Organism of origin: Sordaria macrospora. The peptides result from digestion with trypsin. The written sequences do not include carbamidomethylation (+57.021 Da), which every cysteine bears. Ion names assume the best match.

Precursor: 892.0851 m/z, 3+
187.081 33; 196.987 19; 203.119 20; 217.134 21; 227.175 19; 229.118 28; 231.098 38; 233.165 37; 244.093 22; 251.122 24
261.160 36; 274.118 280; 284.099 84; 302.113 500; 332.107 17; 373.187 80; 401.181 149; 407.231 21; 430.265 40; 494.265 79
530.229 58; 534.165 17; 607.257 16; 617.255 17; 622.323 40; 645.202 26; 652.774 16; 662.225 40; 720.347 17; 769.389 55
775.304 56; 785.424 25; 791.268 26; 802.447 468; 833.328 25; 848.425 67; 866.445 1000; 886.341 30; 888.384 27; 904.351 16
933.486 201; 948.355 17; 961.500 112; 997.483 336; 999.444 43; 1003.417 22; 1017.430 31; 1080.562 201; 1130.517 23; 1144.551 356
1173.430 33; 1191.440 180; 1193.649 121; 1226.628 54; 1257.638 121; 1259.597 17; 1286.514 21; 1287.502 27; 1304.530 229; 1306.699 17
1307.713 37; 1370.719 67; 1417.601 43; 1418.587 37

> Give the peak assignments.
866.445 is y7, 302.113 is b2, 802.447 is y7-CH4SO, 1144.551 is y9, 997.483 is y8, 274.118 is a2, 1304.530 is b11, 933.486 is y8-CH4SO, 1191.440 is b10, 401.181 is b3, 1257.638 is y10, 284.099 is b2-H2O, 373.187 is a3, 494.265 is y4, 1370.719 is y11, 848.425 is y7-H2O, 769.389 is y6, 1417.601 is b12, 430.265 is y4-CH4SO, 622.323 is y5, 233.165 is int LF-CO, 261.160 is int LF, 1173.430 is b10-H2O, 229.118 is int VE, 1287.502 is b11-NH3, 833.328 is b7, 244.093 is int DQ, 407.231 is y3, 1286.514 is b11-H2O, 227.175 is int LL, 332.107 is int ESD, 617.255 is b5, 948.355 is b8, 607.257 is int PFQSM[+15.9949]

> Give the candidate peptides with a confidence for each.
DWVESDTDDQLLLFMPFQSM[+15.9949]LK
Estimated confidence: 99%

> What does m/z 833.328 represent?
Peak m/z 833.328 -> b7: the first 7 residues (DWVESDT), charge 1+.

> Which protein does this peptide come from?
PITH domain-containing protein (SMACR_05952, A0A8S8ZSY9), residues 238 to 259.